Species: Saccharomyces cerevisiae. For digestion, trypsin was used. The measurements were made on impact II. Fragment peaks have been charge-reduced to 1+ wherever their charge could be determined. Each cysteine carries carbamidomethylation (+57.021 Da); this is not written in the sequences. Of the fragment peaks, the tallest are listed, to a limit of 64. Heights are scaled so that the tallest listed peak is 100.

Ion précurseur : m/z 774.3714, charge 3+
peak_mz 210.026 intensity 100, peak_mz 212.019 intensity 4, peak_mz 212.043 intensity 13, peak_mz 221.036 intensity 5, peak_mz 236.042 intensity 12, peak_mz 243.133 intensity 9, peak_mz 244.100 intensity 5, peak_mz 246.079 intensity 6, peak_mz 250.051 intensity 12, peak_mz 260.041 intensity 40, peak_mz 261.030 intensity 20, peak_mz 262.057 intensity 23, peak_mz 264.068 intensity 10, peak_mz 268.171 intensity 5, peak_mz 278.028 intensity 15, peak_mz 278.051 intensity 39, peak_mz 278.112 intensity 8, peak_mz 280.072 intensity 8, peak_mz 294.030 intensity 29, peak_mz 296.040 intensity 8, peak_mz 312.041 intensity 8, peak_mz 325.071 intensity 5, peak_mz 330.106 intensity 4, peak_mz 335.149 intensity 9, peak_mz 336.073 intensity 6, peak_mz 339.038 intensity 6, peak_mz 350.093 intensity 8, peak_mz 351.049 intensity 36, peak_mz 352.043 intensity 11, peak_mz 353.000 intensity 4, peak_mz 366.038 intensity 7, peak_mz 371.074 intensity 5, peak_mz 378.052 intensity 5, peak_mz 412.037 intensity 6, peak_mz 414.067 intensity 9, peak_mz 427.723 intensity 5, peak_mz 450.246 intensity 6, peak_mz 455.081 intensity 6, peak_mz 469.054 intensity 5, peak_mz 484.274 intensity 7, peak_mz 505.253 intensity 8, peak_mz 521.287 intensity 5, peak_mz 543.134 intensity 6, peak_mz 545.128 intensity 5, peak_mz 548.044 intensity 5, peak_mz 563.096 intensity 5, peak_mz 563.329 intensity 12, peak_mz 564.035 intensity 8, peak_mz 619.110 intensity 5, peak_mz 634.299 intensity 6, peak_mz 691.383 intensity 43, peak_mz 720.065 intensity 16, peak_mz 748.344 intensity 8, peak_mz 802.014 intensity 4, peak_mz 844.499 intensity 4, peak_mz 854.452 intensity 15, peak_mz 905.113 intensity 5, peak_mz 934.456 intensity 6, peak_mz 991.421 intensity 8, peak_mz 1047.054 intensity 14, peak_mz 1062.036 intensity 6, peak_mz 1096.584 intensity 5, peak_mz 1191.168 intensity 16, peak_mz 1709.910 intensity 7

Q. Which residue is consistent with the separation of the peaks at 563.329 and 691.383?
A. Subtraction gives 128.054, which matches the residue mass of glutamine (Q) (128.059).

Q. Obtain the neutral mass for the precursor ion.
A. 2320.092 Da; that is (m/z − 1.00728) times 3.

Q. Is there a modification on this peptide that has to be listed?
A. None to report.

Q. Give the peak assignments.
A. 335.149 (y2) | 427.723 (b8^2) | 450.246 (b5) | 484.274 (b9^2) | 505.253 (y4) | 563.329 (b6) | 634.299 (y5) | 691.383 (b7) | 748.344 (y6) | 854.452 (b8) | 991.421 (y8) | 1096.584 (b10)

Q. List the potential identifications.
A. GHIAALQYLEAYNENEGLCR, probability 99%

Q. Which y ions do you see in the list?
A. y2, y4, y5, y6 and y8.

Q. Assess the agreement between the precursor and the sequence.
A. Error +0.7 ppm vs. calculated m/z 774.3708.

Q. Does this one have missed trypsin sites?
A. There are none.